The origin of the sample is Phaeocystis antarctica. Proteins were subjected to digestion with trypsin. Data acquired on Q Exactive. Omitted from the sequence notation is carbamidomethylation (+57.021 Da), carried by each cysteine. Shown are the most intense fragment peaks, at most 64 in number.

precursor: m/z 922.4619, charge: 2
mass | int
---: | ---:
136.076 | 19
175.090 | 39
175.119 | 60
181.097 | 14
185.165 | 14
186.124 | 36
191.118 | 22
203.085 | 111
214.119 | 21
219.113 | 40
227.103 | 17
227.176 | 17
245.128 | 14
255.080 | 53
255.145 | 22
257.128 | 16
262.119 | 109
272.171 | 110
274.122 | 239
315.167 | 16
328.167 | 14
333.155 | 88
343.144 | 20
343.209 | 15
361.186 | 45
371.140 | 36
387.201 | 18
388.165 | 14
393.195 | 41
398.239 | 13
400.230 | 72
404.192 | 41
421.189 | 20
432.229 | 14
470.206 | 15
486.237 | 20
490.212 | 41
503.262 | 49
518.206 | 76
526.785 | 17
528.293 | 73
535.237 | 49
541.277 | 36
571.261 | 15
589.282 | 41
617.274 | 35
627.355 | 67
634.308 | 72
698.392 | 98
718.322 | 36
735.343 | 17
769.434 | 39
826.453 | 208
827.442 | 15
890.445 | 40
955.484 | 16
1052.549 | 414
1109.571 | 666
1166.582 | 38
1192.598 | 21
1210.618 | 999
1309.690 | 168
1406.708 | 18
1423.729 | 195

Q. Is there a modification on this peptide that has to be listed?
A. No, none to report.

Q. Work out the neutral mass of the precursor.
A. That works out to 1842.909 Da: (m/z − 1.00728) × 2.

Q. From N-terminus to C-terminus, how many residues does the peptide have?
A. A total of 19 residues.

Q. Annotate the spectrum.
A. a2 at 175.09 | y1 at 175.12 | int NV-CO at 186.12 | int AF-CO at 191.12 | b2 at 203.09 | int NV at 214.12 | int AF at 219.11 | int PE at 227.10 | y2-NH3 at 255.15 | int FN at 262.12 | y2 at 272.17 | b3 at 274.12 | int NVT at 315.17 | int AFN at 333.16 | y3 at 343.21 | int FNV at 361.19 | a4 at 393.20 | y4 at 400.23 | int AAFN at 404.19 | b4 at 421.19 | b5-NH3 at 518.21 | y11 2+ at 526.79 | y5 at 528.29 | b5 at 535.24 | b6-NH3 at 617.27 | y6 at 627.36 | b6 at 634.31 | y7 at 698.39 | b7-NH3 at 718.32 | b7 at 735.34 | y8 at 769.43 | y9 at 826.45 | y10 at 955.48 | y11 at 1052.55 | y12 at 1109.57 | y13-H2O at 1192.60 | y13 at 1210.62 | y14 at 1309.69 | y15-NH3 at 1406.71 | y15 at 1423.73

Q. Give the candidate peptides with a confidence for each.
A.
1) MAAFNVTGPEGAAVQGAPR (secure)